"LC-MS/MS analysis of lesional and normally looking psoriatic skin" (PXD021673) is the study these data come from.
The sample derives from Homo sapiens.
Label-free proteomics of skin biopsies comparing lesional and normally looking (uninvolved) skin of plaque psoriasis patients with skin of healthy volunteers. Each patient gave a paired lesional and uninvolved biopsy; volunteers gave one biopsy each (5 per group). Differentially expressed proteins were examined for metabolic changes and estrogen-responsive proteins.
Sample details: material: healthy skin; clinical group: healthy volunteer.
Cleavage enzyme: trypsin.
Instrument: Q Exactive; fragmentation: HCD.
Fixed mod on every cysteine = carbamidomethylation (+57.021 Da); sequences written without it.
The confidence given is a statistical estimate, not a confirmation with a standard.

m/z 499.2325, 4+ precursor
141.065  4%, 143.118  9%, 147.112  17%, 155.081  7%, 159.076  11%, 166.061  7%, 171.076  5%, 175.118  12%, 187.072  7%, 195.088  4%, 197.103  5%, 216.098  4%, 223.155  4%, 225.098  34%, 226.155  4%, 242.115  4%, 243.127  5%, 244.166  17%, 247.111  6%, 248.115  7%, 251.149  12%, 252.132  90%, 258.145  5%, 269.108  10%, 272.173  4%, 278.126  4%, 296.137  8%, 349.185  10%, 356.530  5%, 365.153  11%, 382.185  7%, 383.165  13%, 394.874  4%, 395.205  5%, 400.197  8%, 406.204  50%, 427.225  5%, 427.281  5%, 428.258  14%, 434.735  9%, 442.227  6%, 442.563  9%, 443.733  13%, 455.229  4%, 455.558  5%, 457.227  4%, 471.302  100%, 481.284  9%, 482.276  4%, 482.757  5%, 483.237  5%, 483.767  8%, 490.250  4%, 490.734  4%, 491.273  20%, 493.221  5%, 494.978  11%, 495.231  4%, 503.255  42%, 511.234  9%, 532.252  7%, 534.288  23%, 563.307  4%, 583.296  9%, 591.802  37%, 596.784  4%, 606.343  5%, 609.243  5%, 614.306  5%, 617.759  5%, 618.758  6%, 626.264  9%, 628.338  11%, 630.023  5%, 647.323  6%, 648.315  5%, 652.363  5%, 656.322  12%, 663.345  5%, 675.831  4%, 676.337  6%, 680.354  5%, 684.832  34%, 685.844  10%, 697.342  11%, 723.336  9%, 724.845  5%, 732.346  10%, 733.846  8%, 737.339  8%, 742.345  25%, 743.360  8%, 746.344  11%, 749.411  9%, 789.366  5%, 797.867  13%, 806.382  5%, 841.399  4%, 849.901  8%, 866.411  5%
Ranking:
* HSASQDGQ(deam)DTIRGHPGSSR - 98%
Mods: deamidation on Q8 | Elemental formula: C78H124N30O32 | Bond coverage: 15 of 18 | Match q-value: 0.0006 | Organism: Homo sapiens | Observed mass: 1992.901 Da
Annotation: 175.118 y_1, 349.185 y_3, 406.204 y_4, 503.255 y_5, 252.132 y_5++, 697.342 y_7, 427.225 y_8++, 483.767 y_9++, 534.288 y_10++, 356.530 y_10+++, 591.802 y_11++, 394.874 y_11+++, 656.322 y_12++, 684.832 y_13++, 742.345 y_14++, 495.231 y_14+++, 806.382 y_15++, 849.901 y_16++, 225.098 b_2, 296.137 b_3, 383.165 b_4, 511.234 b_5, 626.264 b_6, 746.344 b_14++, 243.127 y_5-H2O++, 583.296 y_11-NH3++, 647.323 y_12-H2O++, 675.831 y_13-H2O++, 733.846 y_14-NH3++, 797.867 y_15-NH3++, 278.126 b_3-H2O, 365.153 b_4-H2O, 493.221 b_5-H2O, 247.111 b_5-H2O++, 737.339 b_14-H2O++, 197.103 a_2, 494.978 precursor-NH3++++, 141.065 SA-H2O internal, 155.081 PG internal, 159.076 SA internal, 187.072 GQ(deam) internal, 195.088 GH internal, 216.098 SQ internal, 242.115 PGS internal, 395.205 y_11+++ isotope, 676.337 y_13-H2O++ isotope